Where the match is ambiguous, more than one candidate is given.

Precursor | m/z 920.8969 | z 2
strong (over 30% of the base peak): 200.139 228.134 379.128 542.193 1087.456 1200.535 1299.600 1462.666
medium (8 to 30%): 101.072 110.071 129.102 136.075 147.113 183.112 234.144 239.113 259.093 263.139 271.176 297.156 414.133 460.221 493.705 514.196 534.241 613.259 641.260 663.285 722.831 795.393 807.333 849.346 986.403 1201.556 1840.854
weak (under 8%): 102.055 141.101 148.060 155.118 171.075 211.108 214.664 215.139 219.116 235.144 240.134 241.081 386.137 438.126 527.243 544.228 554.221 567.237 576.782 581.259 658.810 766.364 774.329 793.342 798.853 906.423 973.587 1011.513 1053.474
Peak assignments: y1 at 148.060; y4 at 534.241; y5 at 663.285; y7 at 849.346; y8 at 986.403; y8++ at 493.705; y9 at 1087.456; y9++ at 544.228; y10 at 1200.535; y11 at 1299.600; y12 at 1462.666; y13++ at 807.333; b2 at 228.134; b3 at 379.128; b4 at 542.193; b5 at 641.260; y2-H2O at 259.093; y12-H2O++ at 722.831; b2-NH3 at 211.108; a2 at 200.139; a4 at 514.196; internal-IT at 215.139; internal-YV-CO at 235.144; internal-TH at 239.113; internal-YV at 263.139; internal-C(triox)YV at 414.133; imm E at 102.055; imm H at 110.071; imm Y at 136.075
First choice: NIC(triox)YVITHGEEKEEE
Assignment confidence: probable
Mods: trioxidation on C3
Calculated mass: 1839.7833 Da
Species: Danio rerio
Observed mass: 1839.779 Da

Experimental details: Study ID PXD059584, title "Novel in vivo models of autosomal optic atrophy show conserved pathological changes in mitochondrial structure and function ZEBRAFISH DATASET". Sample from Danio rerio. Sample details: material: larval heads. The digestion used trypsin. Measured on Q Exactive. These are deconvoluted peaks, so an ion of higher charge, the precursor included, can appear at its 1+ m/z.